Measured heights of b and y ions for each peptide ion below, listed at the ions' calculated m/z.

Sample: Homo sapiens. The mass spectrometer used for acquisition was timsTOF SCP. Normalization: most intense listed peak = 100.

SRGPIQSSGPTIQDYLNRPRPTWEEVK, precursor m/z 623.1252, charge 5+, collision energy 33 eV
246.181 : 61 (y2)
301.162 : 70 (b3)
511.299 : 62 (b5)
639.357 : 77 (b6)
706.376 : 100 (y11++)
726.389 : 26 (b7)
870.443 : 41 (b9)
888.446 : 15 (y7)
965.992 : 80 (y15++)
986.006 : 34 (b18++)
1022.534 : 81 (y16++)
1034.532 : 57 (b19++)

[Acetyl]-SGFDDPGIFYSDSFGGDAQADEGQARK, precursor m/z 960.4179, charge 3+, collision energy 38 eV
187.629 : 6 (y3++)
334.140 : 45 (b3)
449.167 : 70 (b4)
559.331 : 14 (y5)
564.194 : 31 (b5)
718.268 : 19 (b7)
831.352 : 45 (b8)
869.885 : 100 (y17++)
951.417 : 56 (y18++)
1024.951 : 66 (y19++)
1073.533 : 58 (y10)
1110.004 : 56 (y21++)
1158.530 : 61 (y22++)
1273.557 : 6 (y24++)

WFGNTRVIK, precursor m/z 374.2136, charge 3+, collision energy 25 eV
260.197 : 76 (y2)
359.265 : 38 (y3)
365.732 : 72 (y6++)
467.777 : 100 (y8++)
515.366 : 52 (y4)
616.414 : 25 (y5)
730.457 : 81 (y6)
787.478 : 48 (y7)

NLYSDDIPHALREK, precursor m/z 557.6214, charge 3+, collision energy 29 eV
228.134 : 35 (b2)
377.222 : 33 (y6++)
391.198 : 9 (b3)
425.748 : 56 (y7++)
432.257 : 30 (y3)
478.230 : 9 (b4)
482.290 : 51 (y8++)
539.804 : 40 (y9++)
545.341 : 15 (y4)
597.317 : 32 (y10++)
616.378 : 19 (y5)
640.833 : 44 (y11++)
708.284 : 32 (b6)
722.365 : 100 (y12++)
753.437 : 24 (y6)
778.907 : 16 (y13++)
850.489 : 61 (y7)
963.573 : 8 (y8)
1078.600 : 11 (y9)
1280.659 : 9 (y11)

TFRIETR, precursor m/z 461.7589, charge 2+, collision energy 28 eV
249.123 : 31 (b2)
276.167 : 34 (y2)
405.209 : 43 (y3)
405.224 : 52 (b3)
518.293 : 100 (y4)
518.309 : 38 (b4)
647.351 : 71 (b5)
748.399 : 23 (b6)
821.463 : 26 (y6)

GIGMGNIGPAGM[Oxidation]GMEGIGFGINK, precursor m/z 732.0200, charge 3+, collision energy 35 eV
261.156 : 79 (y2)
359.175 : 37 (b4)
374.240 : 10 (y3)
416.196 : 55 (b5)
431.261 : 48 (y4)
467.753 : 90 (y9++)
530.239 : 46 (b6)
533.273 : 50 (y10++)
578.330 : 36 (y5)
635.302 : 56 (y12++)
635.351 : 100 (y6)
643.323 : 40 (b7)
663.813 : 32 (y13++)
699.331 : 28 (y14++)
700.345 : 46 (b8)
747.858 : 61 (y15++)
748.435 : 13 (y7)
776.368 : 62 (y16++)
805.457 : 84 (y8)
832.910 : 52 (y17++)
868.435 : 12 (b10)
934.499 : 10 (y9)
1065.540 : 11 (y10)
1122.561 : 13 (y11)
1129.513 : 29 (b13)
1446.617 : 24 (b16)

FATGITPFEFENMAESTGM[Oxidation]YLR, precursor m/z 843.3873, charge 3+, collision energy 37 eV
490.266 : 67 (b5)
756.371 : 100 (y6)
843.403 : 64 (y7)
964.477 : 88 (b9)
972.445 : 62 (y8)
1019.948 : 12 (y17++)
1043.483 : 77 (y9)

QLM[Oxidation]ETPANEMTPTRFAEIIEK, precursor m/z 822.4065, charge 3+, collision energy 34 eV
389.185 : 25 (b3)
502.324 : 32 (y4)
602.340 : 41 (y10++)
619.276 : 28 (b5)
787.365 : 34 (b7)
923.972 : 34 (y16++)
974.496 : 38 (y17++)
1038.990 : 100 (b18++)
1039.017 : 36 (y18++)
1112.535 : 63 (y19++)

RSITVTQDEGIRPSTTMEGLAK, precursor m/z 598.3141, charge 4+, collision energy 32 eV
329.698 : 91 (b6++)
357.224 : 55 (b3)
388.255 : 13 (y4)
458.272 : 72 (b4)
517.298 : 29 (y5)
557.341 : 100 (b5)
595.814 : 57 (y11++)
648.339 : 33 (y6)
652.356 : 40 (y12++)
658.388 : 76 (b6)
680.866 : 50 (y13++)
745.388 : 37 (y14++)
749.386 : 22 (y7)
786.447 : 26 (b7)
802.901 : 42 (y15++)
850.434 : 32 (y8)
866.930 : 23 (y16++)
901.474 : 37 (b8)
917.454 : 21 (y17++)
937.466 : 36 (y9)
966.988 : 61 (y18++)
1030.507 : 26 (b19++)
1030.516 : 23 (b9)
1034.519 : 45 (y10)
1087.538 : 21 (b10)

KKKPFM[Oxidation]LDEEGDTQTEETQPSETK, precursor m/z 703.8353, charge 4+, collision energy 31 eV
281.148 : 91 (y5++)
385.292 : 41 (b3)
464.235 : 59 (y4)
502.784 : 68 (b8++)
561.288 : 100 (y5)
567.305 : 15 (b9++)
575.267 : 55 (y10++)
631.826 : 58 (b10++)
689.346 : 23 (y6)
717.850 : 75 (b12++)
768.374 : 43 (b13++)
790.394 : 59 (y7)
832.403 : 54 (b14++)
919.437 : 57 (y8)
947.449 : 65 (b16++)
1011.970 : 68 (b17++)
1048.479 : 14 (y9)
1149.527 : 13 (y10)
1277.586 : 52 (y11)
1278.568 : 32 (y22++)

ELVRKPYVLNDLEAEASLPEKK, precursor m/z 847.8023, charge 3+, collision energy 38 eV
249.655 : 5 (b4++)
275.208 : 76 (y2)
443.761 : 100 (b7++)
501.303 : 59 (y4)
549.837 : 70 (b9++)
606.859 : 50 (b10++)
664.372 : 89 (b11++)
665.348 : 72 (y12++)
701.419 : 32 (y6)
720.914 : 36 (b12++)
772.456 : 29 (y7)
785.435 : 60 (b13++)
885.475 : 40 (b15++)
901.499 : 21 (y8)
964.510 : 12 (b17++)
972.536 : 40 (y9)
1327.737 : 5 (b11)

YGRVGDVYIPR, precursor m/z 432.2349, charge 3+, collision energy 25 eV
267.145 : 4 (b5++)
272.172 : 63 (y2)
324.659 : 19 (b6++)
374.193 : 12 (b7++)
377.193 : 13 (b3)
385.256 : 63 (y3)
455.725 : 2 (b8++)
476.262 : 10 (b4)
512.267 : 5 (b9++)
533.283 : 8 (b5)
537.806 : 4 (y9++)
548.319 : 100 (y4)
566.317 : 30 (y10++)
647.388 : 14 (y5)
648.310 : 85 (b6)
747.378 : 60 (b7)
762.414 : 6 (y6)
819.436 : 14 (y7)
910.442 : 15 (b8)
1023.526 : 4 (b9)